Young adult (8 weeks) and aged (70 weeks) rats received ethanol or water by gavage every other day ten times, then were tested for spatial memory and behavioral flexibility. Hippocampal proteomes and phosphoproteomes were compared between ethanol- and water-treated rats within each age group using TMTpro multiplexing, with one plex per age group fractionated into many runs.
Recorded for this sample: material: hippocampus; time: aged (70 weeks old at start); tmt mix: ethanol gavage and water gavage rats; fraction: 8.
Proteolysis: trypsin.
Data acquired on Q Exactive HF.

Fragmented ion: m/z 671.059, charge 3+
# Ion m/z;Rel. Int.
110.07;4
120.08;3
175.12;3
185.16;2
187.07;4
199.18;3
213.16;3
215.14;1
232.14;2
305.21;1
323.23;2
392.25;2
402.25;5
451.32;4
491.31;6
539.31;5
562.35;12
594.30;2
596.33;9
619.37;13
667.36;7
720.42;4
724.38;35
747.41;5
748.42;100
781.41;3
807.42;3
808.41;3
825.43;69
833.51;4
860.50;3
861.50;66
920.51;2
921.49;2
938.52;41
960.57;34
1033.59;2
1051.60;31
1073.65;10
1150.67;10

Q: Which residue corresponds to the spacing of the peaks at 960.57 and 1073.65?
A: Delta = 113.08; match: leucine or isoleucine (L/I) (residue mass 113.08).

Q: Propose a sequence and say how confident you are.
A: [TMTpro]-SVAGEIVLITGAGHGIGR, probability 0.99

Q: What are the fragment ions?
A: 175.12 y1 | 232.14 y2 | 402.25 y4 | 539.31 y5 | 596.33 y6 | 667.36 y7 | 724.38 y8 | 825.43 y9 | 938.52 y10 | 1051.60 y11 | 1150.67 y12 | 392.25 b1 | 491.31 b2 | 562.35 b3 | 619.37 b4 | 748.42 b5 | 861.50 b6 | 960.57 b7 | 1073.65 b8 | 807.42 y9-H2O | 808.41 y9-NH3 | 920.51 y10-H2O | 921.49 y10-NH3 | 1033.59 y11-H2O | 720.42 a5 | 833.51 a6 | 185.16 internal IV-CO | 187.07 internal GE | 213.16 internal IV | 215.14 internal IT | 110.07 H immonium | 305.21 intact tag

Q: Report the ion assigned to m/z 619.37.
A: The ion b4 accounts for m/z 619.37: the first 4 residues (SVAG), charge 1+.

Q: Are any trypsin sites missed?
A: No, none.

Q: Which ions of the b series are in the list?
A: b1, b2, b3, b4, b5, b6, b7 and b8.

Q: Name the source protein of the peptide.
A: Estradiol 17-beta-dehydrogenase 11 (Hsd17b11, Q6AYS8), residues 33 to 50; it is shared, with other genes numbering 1.